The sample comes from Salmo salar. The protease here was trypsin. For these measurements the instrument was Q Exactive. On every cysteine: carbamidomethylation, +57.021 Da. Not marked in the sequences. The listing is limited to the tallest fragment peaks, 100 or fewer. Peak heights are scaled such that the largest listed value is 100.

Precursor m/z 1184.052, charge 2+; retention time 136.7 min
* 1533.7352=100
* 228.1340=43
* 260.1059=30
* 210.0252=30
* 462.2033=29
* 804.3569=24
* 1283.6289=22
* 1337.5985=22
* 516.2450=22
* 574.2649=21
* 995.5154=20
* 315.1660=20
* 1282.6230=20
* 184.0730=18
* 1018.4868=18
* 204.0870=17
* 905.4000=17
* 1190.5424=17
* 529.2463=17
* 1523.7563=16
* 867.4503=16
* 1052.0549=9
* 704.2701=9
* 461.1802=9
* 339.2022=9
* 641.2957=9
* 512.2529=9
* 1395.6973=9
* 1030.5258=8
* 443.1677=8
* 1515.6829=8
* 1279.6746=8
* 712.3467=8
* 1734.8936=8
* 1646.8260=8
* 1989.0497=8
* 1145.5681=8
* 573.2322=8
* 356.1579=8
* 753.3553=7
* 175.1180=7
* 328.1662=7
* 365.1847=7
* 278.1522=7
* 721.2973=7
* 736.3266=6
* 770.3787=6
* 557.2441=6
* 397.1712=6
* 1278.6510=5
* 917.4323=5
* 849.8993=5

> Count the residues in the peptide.
Peptide length = 20 residues.

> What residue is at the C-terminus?
Lysine [K].

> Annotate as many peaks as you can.
228.1340 = int NI, 260.1059 = b2, 278.1522 = y2, 315.1660 = int SNI, 365.1847 = y3, 443.1677 = b4-H2O, 461.1802 = b4, 462.2033 = int SNIM[Oxidation], 512.2529 = y4, 516.2450 = int PVFGD, 557.2441 = b5-NH3, 574.2649 = b5, 641.2957 = y5, 704.2701 = b6-NH3, 721.2973 = b6, 804.3569 = y6, 905.4000 = y7, 1018.4868 = y8, 1190.5424 = y10, 1337.5985 = y11, 1533.7352 = y13, 1646.8260 = y14

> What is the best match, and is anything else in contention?
1. MQSNIM[Oxidation]IPVFGDLTYEFSMK [99%]